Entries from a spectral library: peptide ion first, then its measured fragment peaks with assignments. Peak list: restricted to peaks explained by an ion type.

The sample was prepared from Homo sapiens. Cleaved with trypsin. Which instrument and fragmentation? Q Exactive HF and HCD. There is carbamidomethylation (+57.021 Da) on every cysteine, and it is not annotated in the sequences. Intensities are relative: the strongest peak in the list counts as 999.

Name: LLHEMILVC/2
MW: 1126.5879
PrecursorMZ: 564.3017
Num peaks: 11
110.072 158 imm. H
133.043 266 imm. C(cam)
179.049 999 y1
267.109 46 int(HE)
278.117 165 y2
364.236 45 b3
493.278 152 b4
511.235 37 int(LHEM)
624.318 269 b5
737.402 171 b6
850.481 39 b7
Posterior probability: 99%

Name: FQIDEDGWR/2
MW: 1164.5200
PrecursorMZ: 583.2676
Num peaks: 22
120.081 999 imm. F
158.092 21 y1-NH3
159.092 30 imm. W
175.119 124 y1
201.124 13 int(ID-CO)
229.118 22 int(ID)
244.108 27 int(GW)
245.077 22 int(DE)
248.139 24 a2
259.108 118 b2-NH3
276.134 257 b2
361.196 59 y2
401.193 12 y3-NH3
418.220 353 y3
500.728 38 y8-H2O++
533.246 55 y4
662.289 142 y5
760.291 11 y6-NH3
777.317 208 y6
890.401 289 y7
1001.434 87 y8-NH3
1018.457 10 y8
Posterior probability: 99%

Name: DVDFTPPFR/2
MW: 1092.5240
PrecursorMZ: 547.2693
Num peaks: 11
120.081 859 imm. F
175.120 112 y1
187.108 999 a2
215.103 84 b2
330.130 261 b3
419.239 54 y3
499.264 50 y4-NH3
516.294 461 y4
617.340 101 y5
764.411 109 y6
879.437 234 y7
Posterior probability: 99%

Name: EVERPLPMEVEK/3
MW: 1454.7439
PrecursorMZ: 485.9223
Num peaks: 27
102.056 237 a1
104.053 48 imm. M
129.102 252 y1-H2O
130.087 174 y1-NH3
147.113 265 y1
183.150 254 int(PL-CO)
201.106 65 int(PM-CO)
201.124 224 a2
211.108 126 b2-H2O
211.145 50 int(PL)
229.101 184 int(PM)
248.629 69 b4-H2O++
258.145 167 y2-H2O
261.090 127 int(ME)
276.155 43 y2
286.151 33 int(ER)
340.151 39 b3-H2O
358.143 288 int(PME)
366.684 44 y6++
375.224 64 y3
457.211 120 int(PMEV)
496.252 999 b4-H2O
504.267 64 y4
614.320 59 y10++
635.307 183 y5
706.389 220 b6-H2O
732.360 400 y6
Posterior probability: 99%

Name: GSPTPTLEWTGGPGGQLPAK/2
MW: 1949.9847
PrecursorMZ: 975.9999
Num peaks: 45
129.102 144 y1-H2O
130.086 87 y1-NH3
141.102 56 int(PA-CO)
147.113 271 y1
155.082 48 int(GP)
159.092 41 imm. W
169.098 90 int(PA)
171.113 499 int(PT-CO)
181.097 297 int(PT-H2O)
199.108 683 int(PT)
218.150 105 y2
224.103 206 b3-H2O
242.113 96 b3
243.134 50 int(LE)
294.181 194 int(PTL-H2O)
297.192 59 y3-H2O
312.192 133 int(PTL)
315.203 999 y3
325.151 115 b4-H2O
340.163 93 int(PGGQ)
343.160 168 b4
397.208 82 int(PTPT)
413.239 78 int(TPTL)
422.205 45 b5-H2O
428.286 199 y4
441.234 338 int(PTLE)
453.246 46 int(PGGQL)
613.367 55 y6
627.314 62 int(PTLEW)
636.336 106 b7-H2O
639.337 77 int(PTPTLE)
728.359 59 int(PTLEWT)
767.443 257 y8
804.924 131 y16++
824.466 201 y9
881.485 559 y10
982.532 506 y11
1168.612 413 y12
1279.642 43 y13-H2O
1280.639 43 y13-NH3
1297.654 299 y13
1410.741 150 y14
1511.777 55 y15
1512.788 59 y15 M+1
1608.839 209 y16
Posterior probability: 99%

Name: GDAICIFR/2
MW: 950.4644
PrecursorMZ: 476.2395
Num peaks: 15
120.081 172 imm. F
133.043 42 imm. C(cam)
145.061 46 a2
173.056 143 b2
175.119 277 y1
244.093 305 b3
246.127 159 int(IC-CO)
274.122 154 int(IC)
305.161 146 y2-NH3
322.187 73 y2
435.271 242 y3
578.275 46 y4-NH3
595.303 999 y4
708.385 201 y5
779.419 136 y6
Posterior probability: 99%